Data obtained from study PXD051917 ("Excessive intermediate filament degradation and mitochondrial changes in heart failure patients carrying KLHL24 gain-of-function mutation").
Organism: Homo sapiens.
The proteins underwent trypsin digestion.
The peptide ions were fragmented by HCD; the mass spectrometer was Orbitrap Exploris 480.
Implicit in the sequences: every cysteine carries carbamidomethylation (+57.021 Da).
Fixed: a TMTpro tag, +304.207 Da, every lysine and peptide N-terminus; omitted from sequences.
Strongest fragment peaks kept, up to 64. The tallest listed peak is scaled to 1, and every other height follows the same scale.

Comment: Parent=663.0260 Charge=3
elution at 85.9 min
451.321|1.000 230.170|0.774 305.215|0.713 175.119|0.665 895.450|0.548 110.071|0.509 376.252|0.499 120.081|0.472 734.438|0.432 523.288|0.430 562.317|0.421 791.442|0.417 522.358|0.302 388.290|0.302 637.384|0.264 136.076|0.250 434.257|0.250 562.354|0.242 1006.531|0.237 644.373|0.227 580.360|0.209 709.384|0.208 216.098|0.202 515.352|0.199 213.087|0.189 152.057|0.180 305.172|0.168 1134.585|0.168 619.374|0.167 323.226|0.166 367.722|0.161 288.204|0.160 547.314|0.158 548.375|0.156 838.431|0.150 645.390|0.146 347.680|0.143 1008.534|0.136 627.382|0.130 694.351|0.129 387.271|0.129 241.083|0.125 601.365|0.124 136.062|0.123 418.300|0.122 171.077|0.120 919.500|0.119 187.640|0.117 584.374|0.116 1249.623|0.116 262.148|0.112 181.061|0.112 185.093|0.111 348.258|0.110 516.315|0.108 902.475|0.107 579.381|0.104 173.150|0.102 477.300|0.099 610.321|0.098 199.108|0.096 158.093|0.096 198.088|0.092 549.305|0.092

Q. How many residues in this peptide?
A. Residue count: 13.

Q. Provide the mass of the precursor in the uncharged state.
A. 1986.056 Da, which is the difference m/z − 1.00728 multiplied by 3.

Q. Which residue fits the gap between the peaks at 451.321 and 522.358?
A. For a gap of 71.037, the match is alanine (A), with residue mass 71.037.

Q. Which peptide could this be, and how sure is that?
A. EQFEGLGSTPDAK
Certainty: confident, 99%

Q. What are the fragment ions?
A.
  451.32 y1
  522.36 y2
  637.38 y3
  734.44 y4
  367.72 y4^2
  434.26 b1
  562.32 b2
  709.38 b3
  838.43 b4
  895.45 b5
  1008.53 b6
  619.37 y3-18
  1134.59 b8-18
  120.08 immonium F
  305.22 intact tag

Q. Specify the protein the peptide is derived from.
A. E3 ubiquitin-protein ligase RNF169 (RNF169, Q8NCN4), residues 546 to 558.

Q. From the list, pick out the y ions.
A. y1, y2, y3 and y4.

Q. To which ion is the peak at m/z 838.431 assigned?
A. m/z 838.431 = b4; the first 4 residues (EQFE), charge 1+.

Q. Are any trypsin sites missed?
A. Count: 0.